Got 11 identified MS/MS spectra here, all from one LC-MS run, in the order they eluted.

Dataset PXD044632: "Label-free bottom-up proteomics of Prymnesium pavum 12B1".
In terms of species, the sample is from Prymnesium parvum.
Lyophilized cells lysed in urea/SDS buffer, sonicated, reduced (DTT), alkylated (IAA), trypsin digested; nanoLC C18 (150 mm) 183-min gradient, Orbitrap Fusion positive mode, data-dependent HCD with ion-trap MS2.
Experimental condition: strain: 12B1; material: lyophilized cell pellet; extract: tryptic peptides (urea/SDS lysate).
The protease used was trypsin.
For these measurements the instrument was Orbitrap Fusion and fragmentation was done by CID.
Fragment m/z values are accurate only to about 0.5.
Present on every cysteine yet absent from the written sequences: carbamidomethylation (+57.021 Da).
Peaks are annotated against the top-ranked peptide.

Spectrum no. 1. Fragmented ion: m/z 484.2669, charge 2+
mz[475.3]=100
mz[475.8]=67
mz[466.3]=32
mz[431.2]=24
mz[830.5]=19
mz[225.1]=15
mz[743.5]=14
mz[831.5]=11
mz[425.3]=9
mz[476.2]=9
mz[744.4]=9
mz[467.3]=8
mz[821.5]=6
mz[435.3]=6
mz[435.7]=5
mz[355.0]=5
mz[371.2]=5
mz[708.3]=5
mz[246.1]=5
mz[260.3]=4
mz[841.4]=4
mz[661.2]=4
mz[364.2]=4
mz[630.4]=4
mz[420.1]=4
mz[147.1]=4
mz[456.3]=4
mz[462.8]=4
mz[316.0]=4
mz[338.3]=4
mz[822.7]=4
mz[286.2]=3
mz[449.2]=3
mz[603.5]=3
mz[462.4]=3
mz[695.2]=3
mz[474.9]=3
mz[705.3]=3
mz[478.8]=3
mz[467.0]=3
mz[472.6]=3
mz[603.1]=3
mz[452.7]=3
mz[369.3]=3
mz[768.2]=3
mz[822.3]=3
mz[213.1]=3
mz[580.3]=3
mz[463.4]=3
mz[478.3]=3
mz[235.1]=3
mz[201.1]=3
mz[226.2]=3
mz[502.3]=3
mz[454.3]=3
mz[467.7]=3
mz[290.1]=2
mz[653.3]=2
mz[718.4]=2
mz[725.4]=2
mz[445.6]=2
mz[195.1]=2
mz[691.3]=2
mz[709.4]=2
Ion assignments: 260.3 y2 +LK | 502.3 y4 +NQ | 630.4 y5 +Q | 743.5 y6 +L | 830.5 y7 +S | 225.1 b2 +HS | 338.3 b3 +L | 466.3 b4 +Q | 580.3 b5 +N | 821.5 b7 +QL | 449.2 b4-NH3 | 475.3 precursor-H2O++ | 744.4 y6 M+1 | 831.5 y7 M+1
Peptide call: HSLQNQLK
Assignment confidence: 99%
PTMs: none
Elemental formula: C41H70N14O13
Protein's organism: Prymnesium parvum

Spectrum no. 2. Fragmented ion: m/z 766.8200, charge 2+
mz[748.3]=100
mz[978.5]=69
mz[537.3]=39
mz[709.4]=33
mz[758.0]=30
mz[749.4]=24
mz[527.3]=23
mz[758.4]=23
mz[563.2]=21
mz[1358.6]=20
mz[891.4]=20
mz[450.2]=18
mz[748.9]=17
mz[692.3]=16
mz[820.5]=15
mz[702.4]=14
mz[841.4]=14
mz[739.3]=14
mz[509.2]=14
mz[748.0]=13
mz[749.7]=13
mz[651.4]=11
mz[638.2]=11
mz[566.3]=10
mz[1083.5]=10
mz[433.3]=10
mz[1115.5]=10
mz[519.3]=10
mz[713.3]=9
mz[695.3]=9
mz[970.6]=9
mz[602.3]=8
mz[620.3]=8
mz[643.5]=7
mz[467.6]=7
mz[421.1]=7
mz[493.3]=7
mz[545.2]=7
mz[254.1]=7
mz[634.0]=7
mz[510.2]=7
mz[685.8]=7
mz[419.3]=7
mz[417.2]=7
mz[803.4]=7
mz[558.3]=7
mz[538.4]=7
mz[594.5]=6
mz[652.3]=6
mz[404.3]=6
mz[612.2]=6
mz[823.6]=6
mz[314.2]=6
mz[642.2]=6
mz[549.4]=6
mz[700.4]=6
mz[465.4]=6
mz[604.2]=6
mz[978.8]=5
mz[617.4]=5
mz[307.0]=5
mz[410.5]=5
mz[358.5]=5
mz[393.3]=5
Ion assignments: 450.2 y3 +CDR | 563.2 y4 +I | 692.3 y5 +E | 820.5 y6 +Q | 891.4 y7 +A | 978.5 y8 +S | 1115.5 y9 +H | 558.3 y9++ | 709.4 y12++ +SSQ | 642.2 b6 | 713.3 b7 +A | 841.4 b8 +Q | 1083.5 b10 +EI | 1358.6 b12 +CD | 433.3 y3-NH3 | 803.4 y6-NH3 | 700.4 y12-H2O++ | 537.3 b5-H2O | 695.3 b7-H2O | 527.3 a5 | 758.0 precursor-H2O++
Peptide call: DSSQHSAQEICDR
Assignment confidence: 99%
PTMs: only the fixed ones
Elemental formula: C58H93N21O26S
Protein's organism: Prymnesium parvum

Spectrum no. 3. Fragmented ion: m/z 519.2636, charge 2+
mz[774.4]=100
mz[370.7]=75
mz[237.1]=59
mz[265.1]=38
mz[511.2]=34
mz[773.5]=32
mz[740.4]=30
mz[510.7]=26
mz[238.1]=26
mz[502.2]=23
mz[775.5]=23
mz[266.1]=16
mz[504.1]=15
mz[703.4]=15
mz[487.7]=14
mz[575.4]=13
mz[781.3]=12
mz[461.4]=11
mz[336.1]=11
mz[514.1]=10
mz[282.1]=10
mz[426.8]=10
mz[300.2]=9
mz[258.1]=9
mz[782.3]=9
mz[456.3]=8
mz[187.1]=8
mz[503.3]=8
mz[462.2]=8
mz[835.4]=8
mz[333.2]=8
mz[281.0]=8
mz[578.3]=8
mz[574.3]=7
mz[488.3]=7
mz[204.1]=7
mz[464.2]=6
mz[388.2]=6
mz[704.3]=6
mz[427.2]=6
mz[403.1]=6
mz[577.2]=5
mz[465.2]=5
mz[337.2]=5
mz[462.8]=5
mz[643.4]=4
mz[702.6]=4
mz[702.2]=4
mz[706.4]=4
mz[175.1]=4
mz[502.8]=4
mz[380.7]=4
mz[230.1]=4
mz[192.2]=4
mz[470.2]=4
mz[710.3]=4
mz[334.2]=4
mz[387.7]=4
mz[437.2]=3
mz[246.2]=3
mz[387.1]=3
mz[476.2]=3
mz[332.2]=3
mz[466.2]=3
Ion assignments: 204.1 y2 +GK | 333.2 y3 +E | 461.4 y4 +Q | 574.3 y5 +I | 773.5 y7 +AQ | 265.1 b2 +TY | 336.1 b3 +A | 464.2 b4 +Q | 577.2 b5 +I | 187.1 y2-NH3 | 237.1 a2 | 511.2 precursor-NH3++
Peptide call: TYAQIQEGK
Assignment confidence: 99%
PTMs: none
Elemental formula: C45H72N12O16
Protein's organism: Prymnesium parvum

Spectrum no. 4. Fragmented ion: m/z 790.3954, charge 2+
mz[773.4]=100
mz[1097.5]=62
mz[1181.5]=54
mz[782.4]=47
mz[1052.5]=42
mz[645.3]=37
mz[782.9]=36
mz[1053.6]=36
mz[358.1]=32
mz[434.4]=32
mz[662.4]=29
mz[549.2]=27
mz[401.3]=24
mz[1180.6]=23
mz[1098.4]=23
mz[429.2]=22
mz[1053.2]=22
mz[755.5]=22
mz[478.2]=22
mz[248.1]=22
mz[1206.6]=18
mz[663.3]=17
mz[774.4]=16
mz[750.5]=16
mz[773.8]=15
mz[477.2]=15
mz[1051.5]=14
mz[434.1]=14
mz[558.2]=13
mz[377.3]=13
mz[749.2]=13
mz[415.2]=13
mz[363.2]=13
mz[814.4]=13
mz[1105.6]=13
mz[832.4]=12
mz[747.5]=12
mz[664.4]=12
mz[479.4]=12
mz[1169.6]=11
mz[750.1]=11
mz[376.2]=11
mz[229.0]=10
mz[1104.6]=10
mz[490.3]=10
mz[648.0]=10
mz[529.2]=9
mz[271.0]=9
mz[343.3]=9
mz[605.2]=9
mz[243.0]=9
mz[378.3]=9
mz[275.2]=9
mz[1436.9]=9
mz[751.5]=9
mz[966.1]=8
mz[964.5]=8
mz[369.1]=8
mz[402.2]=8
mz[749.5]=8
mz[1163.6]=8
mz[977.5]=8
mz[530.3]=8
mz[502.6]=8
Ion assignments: 275.2 y2 +QK | 376.2 y3 +T | 477.2 y4 +T | 605.2 y5 +Q | 662.4 y6 +G | 749.2 y7 +S | 964.5 y9 +SQ | 1051.5 y10 +S | 401.3 b4 | 529.2 b5 +Q | 358.1 y3-H2O | 645.3 y6-NH3 | 814.4 b8-NH3 | 402.2 b4 M+1
Peptide call: SSLIQSSQSGQTTQK
Assignment confidence: 90%
PTMs: none
Elemental formula: C63H110N20O27
Protein's organism: Prymnesium parvum

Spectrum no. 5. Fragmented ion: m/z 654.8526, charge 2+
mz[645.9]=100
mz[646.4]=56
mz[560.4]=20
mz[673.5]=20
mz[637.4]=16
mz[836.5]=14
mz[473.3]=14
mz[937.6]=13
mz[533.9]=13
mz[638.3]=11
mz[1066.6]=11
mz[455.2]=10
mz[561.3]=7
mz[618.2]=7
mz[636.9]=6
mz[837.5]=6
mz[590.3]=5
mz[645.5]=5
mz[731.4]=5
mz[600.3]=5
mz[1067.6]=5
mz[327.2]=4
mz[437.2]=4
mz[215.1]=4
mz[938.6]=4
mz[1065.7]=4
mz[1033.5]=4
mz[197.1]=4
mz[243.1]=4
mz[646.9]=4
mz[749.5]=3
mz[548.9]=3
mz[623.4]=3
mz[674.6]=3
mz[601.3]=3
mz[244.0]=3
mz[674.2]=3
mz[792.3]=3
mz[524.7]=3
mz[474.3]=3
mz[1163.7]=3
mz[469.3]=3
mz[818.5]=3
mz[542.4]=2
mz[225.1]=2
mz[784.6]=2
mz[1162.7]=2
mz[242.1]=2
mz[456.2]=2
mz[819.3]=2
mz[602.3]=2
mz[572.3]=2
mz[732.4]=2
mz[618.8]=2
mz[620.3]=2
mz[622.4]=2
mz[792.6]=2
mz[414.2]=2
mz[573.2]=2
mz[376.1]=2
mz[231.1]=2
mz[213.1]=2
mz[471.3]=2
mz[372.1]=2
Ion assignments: 560.4 y5 | 673.5 y6 +L | 937.6 y8 +TY | 469.3 y8++ | 1066.6 y9 +E | 533.9 y9++ | 590.3 y10++ +L | 243.1 b2 +EL | 372.1 b3 +E | 749.5 b6 +TYL | 542.4 y5-H2O | 225.1 b2-H2O | 455.2 b4-H2O | 731.4 b6-H2O | 215.1 a2 | 473.3 b4 or y4 | 836.5 b7 or y7 | 645.9 precursor-H2O++ | 456.2 b4-H2O M+1 | 561.3 y5 M+1 | 732.4 b6-H2O M+1 | 938.6 y8 M+1 | 1067.6 y9 M+1
Peptide call: ELETYLSPTKK
Assignment confidence: 99%
PTMs: none
Elemental formula: C59H97N13O20
Protein's organism: Prymnesium parvum

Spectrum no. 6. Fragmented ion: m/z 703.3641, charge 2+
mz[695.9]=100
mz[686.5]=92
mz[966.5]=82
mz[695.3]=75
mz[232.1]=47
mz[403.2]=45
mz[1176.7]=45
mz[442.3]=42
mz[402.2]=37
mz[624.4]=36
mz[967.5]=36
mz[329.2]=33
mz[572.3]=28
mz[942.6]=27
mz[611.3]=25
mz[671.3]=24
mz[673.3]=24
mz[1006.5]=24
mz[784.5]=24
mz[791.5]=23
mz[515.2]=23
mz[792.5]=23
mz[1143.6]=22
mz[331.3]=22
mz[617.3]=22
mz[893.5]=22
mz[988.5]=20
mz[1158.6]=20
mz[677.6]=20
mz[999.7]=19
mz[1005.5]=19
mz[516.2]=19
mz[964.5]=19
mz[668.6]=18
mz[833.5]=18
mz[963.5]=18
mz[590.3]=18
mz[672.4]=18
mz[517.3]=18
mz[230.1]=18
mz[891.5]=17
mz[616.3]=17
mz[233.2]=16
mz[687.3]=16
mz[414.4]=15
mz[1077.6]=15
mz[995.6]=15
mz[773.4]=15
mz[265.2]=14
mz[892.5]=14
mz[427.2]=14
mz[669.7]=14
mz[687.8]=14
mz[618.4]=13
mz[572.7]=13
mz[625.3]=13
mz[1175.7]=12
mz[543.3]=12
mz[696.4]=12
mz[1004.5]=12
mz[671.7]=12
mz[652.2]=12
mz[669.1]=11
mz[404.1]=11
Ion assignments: 232.1 y2 +GR | 331.3 y3 +V | 402.2 y4 +A | 616.3 y6 +TL | 891.5 y9 +TSS | 515.2 b6 | 1004.5 b11 | 773.4 y8-NH3 | 695.3 precursor-NH3++
Peptide call: GGLSEATSSTLAVGR
Assignment confidence: 90%
PTMs: none
Elemental formula: C57H100N18O23
Protein's organism: Prymnesium parvum

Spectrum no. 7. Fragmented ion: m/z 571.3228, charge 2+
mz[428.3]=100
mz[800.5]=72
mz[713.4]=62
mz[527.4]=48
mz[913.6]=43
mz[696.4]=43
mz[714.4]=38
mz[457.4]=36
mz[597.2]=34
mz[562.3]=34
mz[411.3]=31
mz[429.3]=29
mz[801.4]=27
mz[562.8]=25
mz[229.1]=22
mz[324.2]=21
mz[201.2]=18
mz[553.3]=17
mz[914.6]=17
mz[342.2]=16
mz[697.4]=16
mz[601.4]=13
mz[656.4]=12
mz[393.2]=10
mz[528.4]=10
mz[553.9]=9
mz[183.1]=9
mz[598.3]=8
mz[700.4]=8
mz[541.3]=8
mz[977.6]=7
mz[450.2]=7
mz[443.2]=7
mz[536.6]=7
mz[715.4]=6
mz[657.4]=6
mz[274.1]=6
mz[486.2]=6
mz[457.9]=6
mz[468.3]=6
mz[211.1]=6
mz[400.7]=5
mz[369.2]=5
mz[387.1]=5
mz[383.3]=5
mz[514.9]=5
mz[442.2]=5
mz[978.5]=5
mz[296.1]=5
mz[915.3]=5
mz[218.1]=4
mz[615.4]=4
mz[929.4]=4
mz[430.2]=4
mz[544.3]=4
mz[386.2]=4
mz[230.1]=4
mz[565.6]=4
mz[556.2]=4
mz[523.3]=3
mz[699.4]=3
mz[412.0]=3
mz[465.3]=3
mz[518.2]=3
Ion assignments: 218.1 y2 +AK | 428.3 y4 +PL | 527.4 y5 +V | 656.4 y6 +E | 713.4 y7 +G | 800.5 y8 +S | 913.6 y9 +L | 457.4 y9++ | 229.1 b2 +EV | 342.2 b3 +L | 486.2 b5 +SG | 615.4 b6 +E | 211.1 b2-H2O | 324.2 b3-H2O | 468.3 b5-H2O | 597.2 b6-H2O | 977.6 b10-H2O | 201.2 a2 or y2-NH3 | 411.3 b4-H2O or y4-NH3 | 696.4 b7-H2O or y7-NH3 | 562.3 precursor-H2O++ | 528.4 y5 M+1 | 598.3 b6-H2O M+1 | 657.4 y6 M+1 | 801.4 y8 M+1 | 914.6 y9 M+1 | 978.5 b10-H2O M+1
Peptide call: EVLSGEVPLAK
Assignment confidence: 99%
PTMs: none
Elemental formula: C51H88N12O17
Protein's organism: Prymnesium parvum

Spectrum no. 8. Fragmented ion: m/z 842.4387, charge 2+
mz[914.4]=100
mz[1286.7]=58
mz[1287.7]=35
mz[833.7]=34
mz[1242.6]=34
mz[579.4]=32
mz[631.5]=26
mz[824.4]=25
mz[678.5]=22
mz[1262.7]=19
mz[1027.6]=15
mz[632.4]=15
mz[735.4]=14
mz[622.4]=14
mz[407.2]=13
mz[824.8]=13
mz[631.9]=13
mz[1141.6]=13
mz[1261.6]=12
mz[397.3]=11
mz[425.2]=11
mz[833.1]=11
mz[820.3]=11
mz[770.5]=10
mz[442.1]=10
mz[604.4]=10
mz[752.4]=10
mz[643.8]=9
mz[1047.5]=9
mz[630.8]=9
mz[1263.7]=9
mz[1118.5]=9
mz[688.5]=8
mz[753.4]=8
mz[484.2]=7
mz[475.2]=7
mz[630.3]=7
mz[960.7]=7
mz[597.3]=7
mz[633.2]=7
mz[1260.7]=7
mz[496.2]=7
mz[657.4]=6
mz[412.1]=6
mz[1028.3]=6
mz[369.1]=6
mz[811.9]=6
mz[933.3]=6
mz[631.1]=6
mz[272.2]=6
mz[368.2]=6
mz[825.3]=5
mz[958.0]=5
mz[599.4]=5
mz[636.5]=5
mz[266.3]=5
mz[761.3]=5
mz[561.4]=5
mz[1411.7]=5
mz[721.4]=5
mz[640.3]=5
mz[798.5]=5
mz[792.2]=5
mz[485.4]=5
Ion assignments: 484.2 y4 | 631.5 y5 +F | 688.5 y6 +G | 914.4 y8 +PE | 1027.6 y9 +L | 1141.6 y10 +N | 1242.6 y11 +T | 678.5 y12++ +I | 442.1 b5 | 657.4 b7 +TN | 770.5 b8 +L | 640.3 b7-NH3 | 752.4 b8-H2O | 833.7 precursor-H2O++
Peptide call: VGTAITNLPEGFTAHR
Assignment confidence: 99%
PTMs: none
Elemental formula: C74H118N22O23
Protein's organism: Prymnesium parvum

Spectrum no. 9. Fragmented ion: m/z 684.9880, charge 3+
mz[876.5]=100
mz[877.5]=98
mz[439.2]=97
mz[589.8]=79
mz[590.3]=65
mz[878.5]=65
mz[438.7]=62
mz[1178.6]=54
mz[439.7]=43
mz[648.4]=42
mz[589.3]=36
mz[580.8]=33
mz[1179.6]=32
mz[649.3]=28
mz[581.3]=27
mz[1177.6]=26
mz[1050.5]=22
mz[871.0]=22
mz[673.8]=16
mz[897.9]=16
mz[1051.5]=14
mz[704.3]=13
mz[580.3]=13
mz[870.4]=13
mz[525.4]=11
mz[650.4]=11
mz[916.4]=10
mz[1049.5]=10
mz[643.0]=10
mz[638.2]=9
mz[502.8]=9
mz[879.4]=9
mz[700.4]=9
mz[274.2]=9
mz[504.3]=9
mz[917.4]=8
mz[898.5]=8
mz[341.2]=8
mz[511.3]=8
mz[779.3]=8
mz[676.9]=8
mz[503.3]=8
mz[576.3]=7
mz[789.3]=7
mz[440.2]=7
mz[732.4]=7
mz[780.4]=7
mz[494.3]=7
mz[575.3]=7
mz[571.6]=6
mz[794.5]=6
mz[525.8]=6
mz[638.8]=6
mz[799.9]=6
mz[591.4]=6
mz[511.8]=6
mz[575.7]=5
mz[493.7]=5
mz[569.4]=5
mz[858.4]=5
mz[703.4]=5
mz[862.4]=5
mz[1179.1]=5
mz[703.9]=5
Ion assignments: 274.2 y2 +VR | 504.3 y4 +TE | 648.4 y6 +GS | 779.3 y7 +M | 876.5 y8 +P | 438.7 y8++ | 502.8 y9++ +Q | 576.3 y10++ +F | 1049.5 b9 | 525.4 b9++ | 1177.6 b10 +Q | 589.8 b10++ | 638.2 b11++ +P | 703.4 b12++ +M | 858.4 y8-H2O | 580.3 b10-H2O++ or y14+++
Peptide call: GASVYTHWFQPMGSTEVR
Assignment confidence: 90%
PTMs: none
Elemental formula: C92H133N25O27S
Protein's organism: Prymnesium parvum

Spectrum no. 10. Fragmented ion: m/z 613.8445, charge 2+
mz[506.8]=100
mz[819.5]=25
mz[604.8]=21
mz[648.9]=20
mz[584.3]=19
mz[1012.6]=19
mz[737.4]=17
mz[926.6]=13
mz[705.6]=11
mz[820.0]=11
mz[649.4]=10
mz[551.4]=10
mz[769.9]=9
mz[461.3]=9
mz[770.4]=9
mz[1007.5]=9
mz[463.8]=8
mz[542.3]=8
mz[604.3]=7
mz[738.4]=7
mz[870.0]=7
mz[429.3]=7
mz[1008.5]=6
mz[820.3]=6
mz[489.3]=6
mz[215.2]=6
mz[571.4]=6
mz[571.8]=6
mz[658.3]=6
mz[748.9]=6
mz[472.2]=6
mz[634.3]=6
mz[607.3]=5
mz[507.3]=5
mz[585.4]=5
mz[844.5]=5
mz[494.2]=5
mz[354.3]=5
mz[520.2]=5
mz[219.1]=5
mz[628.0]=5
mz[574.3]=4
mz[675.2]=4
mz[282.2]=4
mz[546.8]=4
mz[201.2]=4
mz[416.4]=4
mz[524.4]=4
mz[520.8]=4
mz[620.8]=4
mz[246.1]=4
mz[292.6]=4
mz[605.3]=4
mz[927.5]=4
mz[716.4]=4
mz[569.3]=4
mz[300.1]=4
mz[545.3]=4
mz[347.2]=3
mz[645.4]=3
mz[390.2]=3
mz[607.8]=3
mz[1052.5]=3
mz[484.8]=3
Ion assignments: 246.1 y2 +AR | 416.4 y4 +VA | 545.3 y5 +E | 658.3 y6 +L | 844.5 y7 +W | 1012.6 y9 +PA | 506.8 y9++ | 215.2 b2 +LT | 569.3 b5 +PAW | 1052.5 b10 | 300.1 y3-NH3 | 551.4 b5-H2O | 604.8 precursor-H2O++
Peptide call: LTPAWLEVAAR
Assignment confidence: 99%
PTMs: none
Elemental formula: C57H91N15O15
Protein's organism: Prymnesium parvum

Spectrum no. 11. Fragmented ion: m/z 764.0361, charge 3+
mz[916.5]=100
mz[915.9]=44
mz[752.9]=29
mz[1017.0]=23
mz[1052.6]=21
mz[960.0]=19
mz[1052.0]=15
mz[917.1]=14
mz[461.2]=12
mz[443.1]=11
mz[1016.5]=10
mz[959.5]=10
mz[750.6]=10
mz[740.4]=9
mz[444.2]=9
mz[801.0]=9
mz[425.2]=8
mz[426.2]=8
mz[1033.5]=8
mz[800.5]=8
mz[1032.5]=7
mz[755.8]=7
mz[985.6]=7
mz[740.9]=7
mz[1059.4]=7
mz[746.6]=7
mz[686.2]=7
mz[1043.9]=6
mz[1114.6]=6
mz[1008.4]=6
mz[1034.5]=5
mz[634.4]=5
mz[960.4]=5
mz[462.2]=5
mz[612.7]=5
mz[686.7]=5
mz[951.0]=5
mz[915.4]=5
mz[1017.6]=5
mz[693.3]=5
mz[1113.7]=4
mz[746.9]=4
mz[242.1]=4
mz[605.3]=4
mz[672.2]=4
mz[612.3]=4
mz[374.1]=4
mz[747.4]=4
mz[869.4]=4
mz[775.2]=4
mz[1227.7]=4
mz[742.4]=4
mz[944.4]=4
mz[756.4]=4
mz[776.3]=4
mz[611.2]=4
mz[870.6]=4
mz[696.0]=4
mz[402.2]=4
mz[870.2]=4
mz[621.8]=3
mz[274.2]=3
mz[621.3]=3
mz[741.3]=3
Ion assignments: 740.4 y6 | 869.4 y7 +E | 1032.5 y8 +Y | 915.9 y15++ | 1016.5 y17++ +NS | 374.1 b4 | 242.1 b3-H2O | 443.1 b5-H2O | 612.3 b7-NH3
Peptide call: TSANSPAYKPLQYEFDMLSK
Assignment confidence: 90%
PTMs: none
Elemental formula: C103H156N24O33S
Protein's organism: Prymnesium parvum